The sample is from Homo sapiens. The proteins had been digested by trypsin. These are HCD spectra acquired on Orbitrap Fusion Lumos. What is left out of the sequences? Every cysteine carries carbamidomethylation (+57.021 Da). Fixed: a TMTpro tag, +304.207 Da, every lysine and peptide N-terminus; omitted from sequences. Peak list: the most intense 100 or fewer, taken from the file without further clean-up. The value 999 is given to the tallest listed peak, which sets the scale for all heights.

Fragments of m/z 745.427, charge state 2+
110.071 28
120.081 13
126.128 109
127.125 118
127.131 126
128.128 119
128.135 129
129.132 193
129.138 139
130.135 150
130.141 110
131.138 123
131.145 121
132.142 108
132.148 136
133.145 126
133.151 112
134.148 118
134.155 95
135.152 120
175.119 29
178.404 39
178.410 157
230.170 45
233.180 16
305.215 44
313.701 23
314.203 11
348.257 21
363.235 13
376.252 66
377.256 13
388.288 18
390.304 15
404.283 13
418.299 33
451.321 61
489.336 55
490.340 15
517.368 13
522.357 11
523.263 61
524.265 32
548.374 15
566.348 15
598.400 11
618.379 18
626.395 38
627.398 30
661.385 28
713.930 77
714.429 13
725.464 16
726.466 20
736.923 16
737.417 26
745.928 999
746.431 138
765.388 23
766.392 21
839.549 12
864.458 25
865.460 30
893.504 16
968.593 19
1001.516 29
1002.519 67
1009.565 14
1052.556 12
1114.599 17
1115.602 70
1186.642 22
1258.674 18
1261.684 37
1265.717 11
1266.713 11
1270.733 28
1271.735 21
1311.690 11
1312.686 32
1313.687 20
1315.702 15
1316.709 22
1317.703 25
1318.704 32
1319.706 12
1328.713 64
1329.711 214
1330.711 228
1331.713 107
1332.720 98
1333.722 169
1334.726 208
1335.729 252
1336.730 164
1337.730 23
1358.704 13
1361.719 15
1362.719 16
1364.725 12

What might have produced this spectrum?
ALHVLESGGFR (confidence 0.99)

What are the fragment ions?
mz,ion
110.07,imm(H)
120.08,imm(F)
126.13,reporter
127.13,reporter
127.13,reporter
128.13,reporter
128.14,reporter
129.13,reporter
129.14,reporter
130.14,reporter
130.14,reporter
131.14,reporter
131.15,reporter
132.14,reporter
132.15,reporter
133.15,reporter
133.15,reporter
134.15,reporter
134.16,reporter
135.15,reporter
175.12,y1
305.22,whole tag
348.26,a1
376.25,b1
377.26,b1 iso1
489.34,b2
490.34,b2 iso1
523.26,y5
524.27,y5 iso1
598.40,a3
626.40,b3
627.40,b3 iso1
725.46,b4
765.39,y7
766.39,y7 iso1
864.46,y8
1001.52,y9
1114.60,y10